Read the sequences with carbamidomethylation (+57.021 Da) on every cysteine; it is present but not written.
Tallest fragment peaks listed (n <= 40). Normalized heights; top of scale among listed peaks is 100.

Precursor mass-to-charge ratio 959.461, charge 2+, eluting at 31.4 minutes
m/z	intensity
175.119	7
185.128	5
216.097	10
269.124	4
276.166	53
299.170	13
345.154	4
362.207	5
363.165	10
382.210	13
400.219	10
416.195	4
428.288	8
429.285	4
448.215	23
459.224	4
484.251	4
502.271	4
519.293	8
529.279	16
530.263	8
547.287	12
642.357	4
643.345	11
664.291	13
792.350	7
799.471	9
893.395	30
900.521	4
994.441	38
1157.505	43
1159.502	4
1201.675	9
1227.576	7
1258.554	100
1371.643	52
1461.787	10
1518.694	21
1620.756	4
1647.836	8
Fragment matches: y1 at 175.12, y2 at 276.17, y4 at 448.22, y6 at 664.29, y7 at 792.35, y8 at 893.40, y9 at 994.44, y10 at 1157.51, y11 at 1258.55, y12 at 1371.64, y13 at 1518.69, b2 at 185.13, b3 at 299.17, b4 at 400.22, b5 at 547.29, b4-18 at 382.21, b5-18 at 529.28, b5-17 at 530.26, b6-18 at 642.36, b6-17 at 643.35, a5 at 519.29, int NT at 216.10, int NTF-18 at 345.15, int TFI at 362.21, int NTF at 363.17
Interpretation: LANTFITYTTQTDGDTR - high, 99%
PTMs: none
Share of listed intensity explained: 85%
Protein: NF-X1-type zinc finger protein NFXL1 (NFXL1, Q6ZNB6)
Precursor neutral mass: 1916.907 Da

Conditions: The sample was prepared from Homo sapiens. Cells lysed in 8 M urea, 50 mM NH4HCO3 and 5 mM IAA; sequential Lys-C/trypsin in-solution digestion; C18 Sep-Pak cleanup; 24 fractions; LC-MS/MS on Q Exactive; Mascot search against Swiss-Prot. Sample details: run type: fraction series; strain: Hep3B; material: cells; health: hepatocellular carcinoma; method: Q Exactive, data-dependent LC-MS/MS; fraction: fraction 9. The fragmentation method was HCD.